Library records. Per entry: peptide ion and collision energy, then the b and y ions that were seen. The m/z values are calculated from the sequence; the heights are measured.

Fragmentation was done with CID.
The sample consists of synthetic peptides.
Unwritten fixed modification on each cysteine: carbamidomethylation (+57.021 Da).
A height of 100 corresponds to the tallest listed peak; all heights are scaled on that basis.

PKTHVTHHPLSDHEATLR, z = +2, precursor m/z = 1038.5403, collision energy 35
- 389.251=1 y3
- 460.288=10 y4
- 464.262=2 b4
- 563.330=7 b5
- 589.330=2 y5
- 664.378=7 b6
- 726.389=80 y6
- 757.379=4 y13++
- 801.437=24 b7
- 806.913=2 y14++
- 841.416=3 y7
- 875.443=18 y15++
- 894.942=4 b16++
- 925.966=24 y16++
- 928.448=8 y8
- 938.495=62 b8
- 951.484=2 b17++
- 990.014=3 y17++
- 1138.585=100 y10
- 1148.632=4 b10
- 1235.664=1 b11
- 1275.644=42 y11
- 1350.691=55 b12
- 1412.703=18 y12
- 1487.750=1 b13
- 1513.751=22 y13
- 1612.819=3 y14
- 1616.793=5 b14
- 1901.962=2 b17

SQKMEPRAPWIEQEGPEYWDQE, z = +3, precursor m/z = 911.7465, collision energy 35
- 276.119=2 y2
- 391.146=8 y3
- 429.219=3 b7++
- 464.737=11 b8++
- 475.233=3 b4
- 513.263=3 b9++
- 577.225=15 y4
- 604.276=11 b5
- 606.303=20 b10++
- 662.845=42 b11++
- 701.329=3 b6
- 727.366=38 b12++
- 740.289=15 y5
- 791.396=15 b13++
- 855.917=82 b14++
- 857.430=61 b7
- 869.331=6 y6
- 884.428=32 b15++
- 928.467=5 b8
- 932.954=3 b16++
- 966.384=15 y7
- 997.475=79 b17++
- 1016.955=5 y16++
- 1023.405=33 y8
- 1025.520=12 b9
- 1065.482=41 y17++
- 1079.007=100 b18++
- 1130.003=3 y18++
- 1152.448=17 y9
- 1195.523=5 y19++
- 1211.599=5 b10
- 1229.560=68 b20++
- 1259.571=9 y20++
- 1280.507=11 y10
- 1293.589=17 b21++
- 1409.549=11 y11
- 1522.633=5 y12

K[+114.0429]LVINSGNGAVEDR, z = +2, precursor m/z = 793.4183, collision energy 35
- 290.146=10 y2
- 356.229=26 b2
- 380.683=9 y7++
- 409.194=2 y8++
- 413.743=9 b7++
- 419.188=18 y3
- 452.710=4 y9++
- 455.298=66 b3
- 470.764=2 b8++
- 499.275=5 b9++
- 509.731=5 y10++
- 518.257=14 y4
- 534.793=2 b10++
- 566.273=7 y11++
- 568.382=40 b4
- 584.328=5 b11++
- 589.294=5 y5
- 615.807=6 y12++
- 646.315=17 y6
- 648.849=6 b12++
- 672.349=80 y13++
- 682.425=31 b5
- 706.362=6 b13++
- 760.358=21 y7
- 769.457=19 b6
- 817.380=25 y8
- 826.478=5 b7
- 904.412=51 y9
- 940.521=8 b8
- 997.543=5 b9
- 1018.455=88 y10
- 1068.580=11 b10
- 1131.539=100 y11
- 1167.648=13 b11
- 1230.607=52 y12
- 1296.691=9 b12
- 1343.691=8 y13
- 1411.718=15 b13

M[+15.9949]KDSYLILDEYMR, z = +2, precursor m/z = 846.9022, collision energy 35
- 276.138=6 b2
- 391.165=11 b3
- 413.692=2 y6++
- 434.218=2 b7++
- 469.223=14 y3
- 470.234=3 y7++
- 478.197=3 b4
- 490.760=2 b8++
- 526.776=3 y8++
- 548.273=2 b9++
- 598.265=52 y4
- 641.260=17 b5
- 651.824=3 y10++
- 694.326=2 b11++
- 709.337=5 y11++
- 713.292=48 y5
- 754.344=32 b6
- 759.846=3 b12++
- 773.385=9 y12++
- 826.376=100 y6
- 867.428=32 b7
- 939.460=69 y7
- 980.512=23 b8
- 1052.544=51 y8
- 1095.539=32 b9
- 1215.608=18 y9
- 1224.582=6 b10
- 1302.640=38 y10
- 1387.645=3 b11
- 1417.667=37 y11
- 1518.685=6 b12

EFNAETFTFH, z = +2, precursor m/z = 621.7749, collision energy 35
- 277.118=20 b2
- 303.145=7 y2
- 326.658=1 y5++
- 391.161=6 b3
- 404.193=38 y3
- 426.698=3 y7++
- 462.198=6 b4
- 483.719=9 y8++
- 551.261=55 y4
- 557.254=9 y9++
- 591.241=10 b5
- 652.309=100 y5
- 692.289=6 b6
- 781.352=68 y6
- 839.357=6 b7
- 852.389=23 y7
- 940.405=3 b8
- 966.432=43 y8
- 1087.473=3 b9

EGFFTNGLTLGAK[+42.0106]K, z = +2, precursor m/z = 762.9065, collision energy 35
- 317.218=25 y2
- 334.140=9 b3
- 386.750=2 y7++
- 388.255=13 y3
- 445.277=100 y4
- 472.282=2 y9++
- 481.208=5 b4
- 522.806=3 y10++
- 558.361=40 y5
- 582.256=6 b5
- 596.340=23 y11++
- 659.409=87 y6
- 669.874=18 y12++
- 689.854=4 b13++
- 696.299=11 b6
- 698.385=8 y13++
- 753.320=96 b7
- 772.493=14 y7
- 829.514=61 y8
- 866.404=7 b8
- 943.557=78 y9
- 967.452=7 b9
- 1044.605=89 y10
- 1080.536=18 b10
- 1137.557=5 b11
- 1191.673=29 y11
- 1208.595=5 b12
- 1378.700=27 b13

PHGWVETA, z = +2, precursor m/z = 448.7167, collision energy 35
- 191.103=40 y2
- 235.119=5 b2
- 239.614=2 b4++
- 292.140=2 b3
- 320.145=14 y3
- 353.669=5 b6++
- 400.190=2 y7++
- 404.193=100 b7++
- 419.214=10 y4
- 478.220=9 b4
- 577.288=44 b5
- 605.293=2 y5
- 662.314=1 y6
- 706.331=73 b6
- 807.378=12 b7

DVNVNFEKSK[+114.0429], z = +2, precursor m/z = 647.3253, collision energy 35
- 215.103=8 b2
- 261.156=10 y1
- 329.146=27 b3
- 348.188=3 y2
- 376.701=3 y5++
- 428.214=21 b4
- 433.722=4 y6++
- 473.735=5 b8++
- 476.283=18 y3
- 483.256=7 y7++
- 517.251=10 b9++
- 540.278=57 y8++
- 542.257=13 b5
- 589.812=25 y9++
- 605.325=36 y4
- 689.325=14 b6
- 752.394=30 y5
- 818.368=6 b7
- 866.437=100 y6
- 946.463=2 b8
- 965.505=19 y7
- 1033.495=6 b9
- 1079.548=17 y8

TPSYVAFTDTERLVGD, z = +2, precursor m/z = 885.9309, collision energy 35
- 403.219=3 y4
- 449.203=4 b4
- 503.246=2 y9++
- 548.271=9 b5
- 559.320=5 y5
- 576.780=2 y10++
- 619.309=8 b6
- 661.833=2 y12++
- 684.825=24 b12++
- 688.362=3 y6
- 741.367=76 b13++
- 743.365=4 y13++
- 766.377=7 b7
- 786.881=3 y14++
- 789.410=13 y7
- 790.901=100 b14++
- 819.412=13 b15++
- 835.407=9 y15++
- 867.425=23 b8
- 904.437=11 y8
- 982.452=6 b9
- 1005.485=20 y9
- 1083.499=3 b10
- 1152.553=25 y10
- 1212.542=3 b11
- 1223.590=35 y11
- 1322.659=11 y12
- 1368.643=6 b12
- 1481.727=8 b13
- 1485.722=2 y13
- 1572.754=1 y14

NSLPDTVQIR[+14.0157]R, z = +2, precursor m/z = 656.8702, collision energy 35
- 202.082=2 b2
- 315.166=9 b3
- 393.751=100 y6++
- 458.320=1 y3
- 499.791=23 y8++
- 527.246=1 b5
- 556.333=8 y9++
- 569.814=1 b10++
- 586.378=3 y4
- 599.849=6 y10++
- 628.294=2 b6
- 685.447=1 y5
- 786.494=9 y6
- 901.521=1 y7
- 968.505=2 b9
- 998.574=9 y8
- 1138.621=10 b10

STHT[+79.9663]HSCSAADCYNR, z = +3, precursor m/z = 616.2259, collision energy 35
- 175.119=2 y1
- 189.087=2 b2
- 289.162=10 y2
- 306.632=3 y4++
- 322.613=2 b5++
- 326.146=3 b3
- 364.145=11 y5++
- 366.129=11 b6++
- 399.664=12 y6++
- 435.182=19 y7++
- 446.144=25 b7++
- 452.225=25 y3
- 478.698=12 y8++
- 489.660=25 b8++
- 507.160=27 b4
- 525.179=96 b9++
- 558.714=93 y9++
- 560.698=100 b10++
- 602.229=20 y10++
- 612.256=9 y4
- 644.219=7 b5
- 670.759=5 y11++
- 698.226=17 b12++
- 727.283=82 y5
- 731.251=12 b6
- 761.266=3 y12++
- 779.758=10 b13++
- 798.320=89 y6
- 829.795=21 y13++
- 836.779=14 b14++
- 869.357=26 y7
- 891.281=5 b7
- 956.389=32 y8
- 978.314=2 b8
- 1049.351=3 b9
- 1116.420=3 y9
- 1120.388=1 b10
- 1235.415=2 b11

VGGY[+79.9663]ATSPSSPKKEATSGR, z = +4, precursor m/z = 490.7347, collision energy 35
- 157.097=3 b2
- 214.119=1 b3
- 232.140=1 y2
- 319.172=5 y3
- 325.186=2 y9+++
- 354.196=3 y10+++
- 374.701=3 y7++
- 415.558=100 y12+++
- 420.220=6 y4
- 438.749=10 y8++
- 444.569=22 y13+++
- 447.546=9 b13+++
- 457.148=7 b4
- 478.251=12 y14+++
- 501.930=3 y15+++
- 528.185=5 b5
- 530.791=17 y10++
- 547.922=5 b16+++
- 574.307=22 y11++
- 576.933=2 b17+++
- 582.940=7 y16+++
- 595.940=12 b18+++
- 601.947=51 y17+++
- 620.954=98 y18+++
- 622.833=89 y12++
- 629.233=5 b6
- 666.349=16 y13++
- 670.816=4 b13++
- 716.265=8 b7
- 748.395=4 y7
- 752.392=5 y15++

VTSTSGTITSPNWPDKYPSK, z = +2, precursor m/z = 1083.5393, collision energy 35
- 331.198=19 y3
- 476.235=4 b5
- 494.261=15 y4
- 616.309=7 y10++
- 622.356=48 y5
- 817.415=11 y14++
- 834.436=100 y7
- 845.925=7 y15++
- 848.436=4 b9
- 889.441=15 y16++
- 935.468=15 b10
- 939.965=15 y17++
- 983.481=44 y18++
- 1010.487=4 b19++
- 1020.515=41 y8
- 1034.005=15 y19++
- 1134.558=7 y9
- 1231.611=89 y10
- 1318.643=59 y11
- 1332.643=26 b13
- 1419.690=89 y12
- 1532.774=22 y13
- 1544.723=15 b15
- 1633.822=7 y14
- 1672.818=7 b16
- 1690.844=11 y15
- 1777.875=7 y16
- 1835.881=44 b17